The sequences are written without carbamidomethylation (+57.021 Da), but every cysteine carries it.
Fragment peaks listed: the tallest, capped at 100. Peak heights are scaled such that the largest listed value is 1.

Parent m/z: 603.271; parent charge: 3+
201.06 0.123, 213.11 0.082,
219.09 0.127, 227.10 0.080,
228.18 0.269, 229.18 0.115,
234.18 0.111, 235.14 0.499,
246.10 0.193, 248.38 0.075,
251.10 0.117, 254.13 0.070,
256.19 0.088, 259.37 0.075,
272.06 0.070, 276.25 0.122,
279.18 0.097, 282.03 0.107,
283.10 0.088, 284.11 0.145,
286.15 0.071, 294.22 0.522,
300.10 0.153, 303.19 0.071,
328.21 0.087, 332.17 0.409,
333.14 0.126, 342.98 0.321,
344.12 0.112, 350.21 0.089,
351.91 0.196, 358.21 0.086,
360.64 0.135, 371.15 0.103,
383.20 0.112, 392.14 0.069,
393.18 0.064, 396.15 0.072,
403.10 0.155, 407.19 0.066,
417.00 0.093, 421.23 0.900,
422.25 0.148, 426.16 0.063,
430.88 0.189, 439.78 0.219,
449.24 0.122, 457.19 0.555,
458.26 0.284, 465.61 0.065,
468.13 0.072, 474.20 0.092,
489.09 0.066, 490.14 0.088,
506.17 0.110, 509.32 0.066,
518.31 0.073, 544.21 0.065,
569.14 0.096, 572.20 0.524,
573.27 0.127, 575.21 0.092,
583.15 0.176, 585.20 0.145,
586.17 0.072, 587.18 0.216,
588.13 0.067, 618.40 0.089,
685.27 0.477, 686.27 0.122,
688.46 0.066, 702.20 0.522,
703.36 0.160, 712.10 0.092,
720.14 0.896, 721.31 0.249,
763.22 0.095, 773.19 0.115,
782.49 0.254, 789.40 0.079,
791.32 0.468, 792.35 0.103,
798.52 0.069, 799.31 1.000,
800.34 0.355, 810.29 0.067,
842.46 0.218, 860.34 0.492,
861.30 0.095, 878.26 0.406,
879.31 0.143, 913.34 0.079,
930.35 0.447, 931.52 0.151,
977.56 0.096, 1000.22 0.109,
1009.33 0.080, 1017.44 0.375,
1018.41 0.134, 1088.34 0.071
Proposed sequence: HPDAPSDASMNLDYFK
Confidence in the match: 99%
Runners-up: none in contention
Molecular formula: C79H114N20O27S
Backbone bonds with an ion: 13 of 15
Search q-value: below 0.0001
Protein: N-acetyl-S-(2-succino)cysteine monooxygenase (scmK, P54950)
Species: Bacillus subtilis
Order taken from the database: H1-P2, F15-K16
Fragment matches:
235.14  b2
294.22  y2
303.19  b6^2+
350.21  b3
360.64  b7^2+
396.15  b8^2+
403.10  b4-18
421.23  b4
422.25  b4 M+1
439.78  b9^2+
457.19  y3
465.61  y7^2+
490.14  a5
509.32  y8^2+
518.31  b5
572.20  y4
573.27  y4 M+1
587.18  b6-18
588.13  b6-18 M+1
685.27  y5
686.27  y5 M+1
702.20  b7-18
703.36  b7-18 M+1
720.14  b7
721.31  b7 M+1
791.32  b8
792.35  b8 M+1
799.31  y6
800.34  y6 M+1
860.34  b9-18
861.30  b9-18 M+1
878.26  b9
879.31  b9 M+1
913.34  y7-17
930.35  y7
931.52  y7 M+1
1009.33  b10
1017.44  y8
1018.41  y8 M+1
1088.34  y9

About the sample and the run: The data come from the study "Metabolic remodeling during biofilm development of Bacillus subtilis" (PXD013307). This one is from Bacillus subtilis subsp. subtilis NCIB 3610 = ATCC 6051 = DSM 10. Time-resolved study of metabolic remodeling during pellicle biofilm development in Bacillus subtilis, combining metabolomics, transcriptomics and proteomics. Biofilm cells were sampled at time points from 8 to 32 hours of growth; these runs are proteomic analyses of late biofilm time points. The sample: strain: NCIB 3610; material: pellicle biofilm cells; time: 28 h. Protein cleavage by trypsin. Peptides were fragmented with HCD. Fragment m/z values are accurate only to about 0.5.